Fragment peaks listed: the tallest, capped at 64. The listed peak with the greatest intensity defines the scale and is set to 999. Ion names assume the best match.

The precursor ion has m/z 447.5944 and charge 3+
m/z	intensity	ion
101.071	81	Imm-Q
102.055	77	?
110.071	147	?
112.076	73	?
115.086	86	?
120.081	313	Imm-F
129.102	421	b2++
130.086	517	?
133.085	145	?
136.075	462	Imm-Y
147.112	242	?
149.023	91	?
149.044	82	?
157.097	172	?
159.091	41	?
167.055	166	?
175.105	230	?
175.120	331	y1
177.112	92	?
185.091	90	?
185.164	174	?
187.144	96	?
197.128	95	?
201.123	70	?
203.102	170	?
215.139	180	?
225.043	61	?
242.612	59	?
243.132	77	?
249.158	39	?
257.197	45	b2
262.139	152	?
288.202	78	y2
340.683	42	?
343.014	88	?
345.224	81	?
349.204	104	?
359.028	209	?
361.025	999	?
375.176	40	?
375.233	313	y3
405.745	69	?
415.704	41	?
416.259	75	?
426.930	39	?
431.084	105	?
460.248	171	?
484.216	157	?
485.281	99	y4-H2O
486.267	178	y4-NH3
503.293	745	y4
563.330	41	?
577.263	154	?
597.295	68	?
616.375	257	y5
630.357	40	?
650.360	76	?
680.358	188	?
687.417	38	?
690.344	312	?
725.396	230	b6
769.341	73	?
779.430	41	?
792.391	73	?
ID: KKGFTYIQSIR 0.99
Modified residues: none
Backbone bonds with an ion: 6 of 10
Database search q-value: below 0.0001
Neutral mass: 1339.761 Da
Order not shown by the fragments: G3-Y6

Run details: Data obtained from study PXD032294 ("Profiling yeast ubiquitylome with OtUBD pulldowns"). The analysed material came from Saccharomyces cerevisiae. Recorded for this sample: material: whole cell lysate, affinity pulldown eluate; medium: YPD; time: mid-exponential phase. Proteins were cut into peptides with trypsin. What were the spectra measured on? Q Exactive.